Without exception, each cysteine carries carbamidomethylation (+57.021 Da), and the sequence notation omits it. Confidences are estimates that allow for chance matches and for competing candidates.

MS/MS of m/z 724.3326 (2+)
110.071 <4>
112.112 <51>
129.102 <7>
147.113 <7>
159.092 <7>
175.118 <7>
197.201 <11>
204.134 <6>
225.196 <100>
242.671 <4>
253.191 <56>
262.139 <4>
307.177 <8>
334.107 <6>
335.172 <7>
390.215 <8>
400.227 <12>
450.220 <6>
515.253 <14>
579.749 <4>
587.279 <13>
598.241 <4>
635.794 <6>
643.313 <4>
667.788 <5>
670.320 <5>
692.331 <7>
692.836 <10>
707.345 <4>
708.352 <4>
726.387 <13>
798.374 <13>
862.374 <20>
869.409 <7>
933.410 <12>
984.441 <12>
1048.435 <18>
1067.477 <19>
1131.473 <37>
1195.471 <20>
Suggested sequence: (ac)-ILMDAGAM(ox)HSTDK 0.80
Ions assigned: 147.11 -> y1 | 262.14 -> y2 | 450.22 -> y4 | 587.28 -> y5 | 862.37 -> y8 | 933.41 -> y9 | 1048.44 -> y10 | 400.23 -> b3 | 515.25 -> b4 | 643.31 -> b6 | 129.10 -> y1-H2O | 670.32 -> y6-CH4SO | 798.37 -> y8-CH4SO | 869.41 -> y9-CH4SO | 984.44 -> y10-CH4SO | 692.33 -> p-CH4SO^2 | 110.07 -> immonium H | 692.84 -> p-CH4SO^2 isotope

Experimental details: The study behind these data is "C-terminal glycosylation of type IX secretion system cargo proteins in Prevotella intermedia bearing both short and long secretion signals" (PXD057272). Source organism: Prevotella intermedia ATCC 25611 = DSM 20706. The sample: strain: ATCC 25611; medium: brain-heart infusion and tryptic soy broth with hemin, vitamin K and cysteine; time: 24 h growth. Enzyme: trypsin. Acquisition instrument: Orbitrap Fusion Lumos.